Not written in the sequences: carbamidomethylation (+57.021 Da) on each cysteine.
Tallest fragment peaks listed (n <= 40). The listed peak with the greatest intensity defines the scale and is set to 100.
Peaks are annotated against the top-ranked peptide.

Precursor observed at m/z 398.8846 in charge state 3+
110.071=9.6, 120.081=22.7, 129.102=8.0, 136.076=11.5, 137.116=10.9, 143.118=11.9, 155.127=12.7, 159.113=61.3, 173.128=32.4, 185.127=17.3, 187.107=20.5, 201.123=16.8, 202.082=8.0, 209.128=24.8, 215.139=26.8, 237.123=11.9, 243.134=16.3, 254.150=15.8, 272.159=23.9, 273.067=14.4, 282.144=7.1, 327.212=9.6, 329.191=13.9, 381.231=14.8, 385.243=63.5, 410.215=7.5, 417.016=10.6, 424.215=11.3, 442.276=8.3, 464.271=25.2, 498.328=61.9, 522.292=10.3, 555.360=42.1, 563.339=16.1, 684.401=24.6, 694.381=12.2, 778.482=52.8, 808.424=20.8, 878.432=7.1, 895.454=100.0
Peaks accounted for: 895.454 is y8+, 173.128 is a2+, 464.271 is y4+, 808.424 is y7+, 201.123 is b2+, 563.339 is y5+, 155.127 is y1+, 694.381 is y6+, 137.116 is y1-H2O+, 110.071 is immonium H, 327.212 is y3+, 878.432 is y8-NH3+
Potential peptides:
#1 LSVSNMVHTAK[Label:13C(6)15N(2)]: very strong
Calculated mass: 1193.6318 Da
Precursor mass error: +0.1 ppm
Share of listed intensity explained: 30%
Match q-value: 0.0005
Protein match: Rab3 GTPase-activating protein catalytic subunit (RAB3GAP1, Q15042)
Location: 378-388
Neutral mass: 1193.632 Da
Stretches of unproven order: L1-S2, T9-A10

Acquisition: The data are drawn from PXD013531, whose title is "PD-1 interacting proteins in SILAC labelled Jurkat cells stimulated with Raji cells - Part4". Species of origin: Homo sapiens. Experimental condition: strain: Jurkat T cells with heavy-labelled Raji B cells; material: PD-1-OST affinity-purified complexes from cell lysate; extract: Strep-Tactin affinity purification. The peptides come from proteins digested with trypsin. Spectrometer: Orbitrap Fusion Lumos. Peaks come from MaxQuant's processed lists, in which most multiply charged fragments are given as 1+.